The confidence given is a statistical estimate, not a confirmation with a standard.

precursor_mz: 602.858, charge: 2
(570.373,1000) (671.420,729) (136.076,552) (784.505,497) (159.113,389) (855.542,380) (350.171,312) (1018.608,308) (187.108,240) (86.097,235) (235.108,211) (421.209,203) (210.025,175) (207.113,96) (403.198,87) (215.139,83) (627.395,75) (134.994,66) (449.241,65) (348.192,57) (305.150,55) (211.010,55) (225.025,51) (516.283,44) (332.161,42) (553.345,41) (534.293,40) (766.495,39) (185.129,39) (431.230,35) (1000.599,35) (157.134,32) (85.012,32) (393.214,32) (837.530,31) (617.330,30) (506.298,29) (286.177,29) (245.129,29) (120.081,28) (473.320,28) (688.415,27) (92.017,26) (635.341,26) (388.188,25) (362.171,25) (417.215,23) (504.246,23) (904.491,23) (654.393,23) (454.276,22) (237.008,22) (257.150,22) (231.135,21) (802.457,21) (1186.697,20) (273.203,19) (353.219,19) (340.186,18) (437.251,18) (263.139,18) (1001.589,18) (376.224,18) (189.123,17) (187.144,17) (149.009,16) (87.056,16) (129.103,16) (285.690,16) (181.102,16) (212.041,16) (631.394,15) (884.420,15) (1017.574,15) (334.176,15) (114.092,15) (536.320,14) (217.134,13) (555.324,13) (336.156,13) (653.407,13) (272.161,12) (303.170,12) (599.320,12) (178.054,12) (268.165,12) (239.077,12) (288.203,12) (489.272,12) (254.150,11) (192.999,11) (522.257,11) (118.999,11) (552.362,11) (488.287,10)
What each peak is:
* 273.203 = y(2) +RV-(-0.98)
* 473.320 = y(4) +SL
* 570.373 = y(5) +P
* 285.690 = y(5) 2+
* 671.420 = y(6) +T
* 784.505 = y(7) +L
* 855.542 = y(8) +A
* 1018.608 = y(9) +Y
* 187.108 = b(2) +SV
* 350.171 = b(3) +Y
* 421.209 = b(4) +A
* 534.293 = b(5) +L
* 635.341 = b(6) +T
* 552.362 = y(5)-H2O
* 553.345 = y(5)-NH3
* 653.407 = y(6)-H2O
* 654.393 = y(6)-NH3
* 766.495 = y(7)-H2O
* 837.530 = y(8)-H2O
* 1000.599 = y(9)-H2O
* 332.161 = b(3)-H2O
* 403.198 = b(4)-H2O
* 516.283 = b(5)-H2O
* 617.330 = b(6)-H2O
* 159.113 = a(2)
* 393.214 = a(4)
* 506.298 = a(5)
* 157.134 = int(AL-CO)
* 185.129 = int(AL)
* 187.144 = int(LT-CO)
* 207.113 = int(YA-CO)
* 215.139 = int(LT)
* 235.108 = int(YA)
* 263.139 = int(VY)
* 268.165 = int(ALT-H2O)
* 286.177 = int(ALT)
* 334.176 = int(VYA)
* 348.192 = int(YAL)
* 449.241 = int(YALT)
* 454.276 = int(PSLR)
* 86.097 = imm L/I
* 136.076 = imm Y
Peptide call: SVYALTPSLRV-(-0.98)
Conf.: 0.99
PTMs: amidation on the C-terminus
Bonds covered: 7 of 10
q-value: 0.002
Precursor neutral mass: 1203.701 Da
Order taken from the database: S1-V2, S8-L9, R10-V11

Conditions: The sample was prepared from Tenebrio molitor. No protease digestion was performed before the peptides were measured. The mass spectrometer was Q Exactive.